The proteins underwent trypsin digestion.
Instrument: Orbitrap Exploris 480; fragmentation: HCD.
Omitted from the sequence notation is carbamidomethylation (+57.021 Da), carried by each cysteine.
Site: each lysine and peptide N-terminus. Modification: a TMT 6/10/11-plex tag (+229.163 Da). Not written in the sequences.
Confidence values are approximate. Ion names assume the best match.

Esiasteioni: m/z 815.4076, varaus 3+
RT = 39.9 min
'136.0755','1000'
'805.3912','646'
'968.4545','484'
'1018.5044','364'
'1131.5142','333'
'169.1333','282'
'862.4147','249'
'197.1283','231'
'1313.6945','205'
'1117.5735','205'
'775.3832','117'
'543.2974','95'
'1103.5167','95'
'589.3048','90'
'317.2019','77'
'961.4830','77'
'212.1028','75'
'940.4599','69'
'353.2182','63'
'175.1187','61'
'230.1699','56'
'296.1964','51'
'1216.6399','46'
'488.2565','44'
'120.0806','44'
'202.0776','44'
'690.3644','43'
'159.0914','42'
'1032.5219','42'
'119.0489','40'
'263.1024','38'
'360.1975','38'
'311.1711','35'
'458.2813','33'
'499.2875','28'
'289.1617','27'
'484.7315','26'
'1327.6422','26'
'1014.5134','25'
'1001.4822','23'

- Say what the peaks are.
  - y1, 175.1187
- y2, 289.1617
- y3, 360.1975
- y4, 488.2565
- y5, 589.3048
- y6, 775.3832
- y7, 862.4147
- y8, 961.4830
- y9, 1018.5044
- y10, 1117.5735
- y11, 1216.6399
- y12, 1313.6945
- b1, 317.2019
- b3, 543.2974
- b4, 690.3644
- b5, 805.3912
- b6, 968.4545
- b7, 1131.5142
- b9, 1327.6422
- y9-NH3, 1001.4822
- a6, 940.4599
- a7, 1103.5167
- PV-CO internal, 169.1333
- PV internal, 197.1283
- FD internal, 263.1024
- PVV internal, 296.1964
- PVVG internal, 353.2182
- Imm-F, 120.0806
- Imm-Y, 136.0755
- Imm-W, 159.0914
- cleaved tag, 230.1699

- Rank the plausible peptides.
  SPEFDYYPVVGVSWTQANR, confident

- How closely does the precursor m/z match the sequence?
  Calculated m/z 815.4076 implies an error of -0.1 ppm.

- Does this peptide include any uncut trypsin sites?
  None present.

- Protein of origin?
  Gliding motility lipoprotein GldJ (gldJ, A0AAD0YV76, Chryseobacterium indologenes), residues 157 to 175 (other genes whose proteins hold it: 1).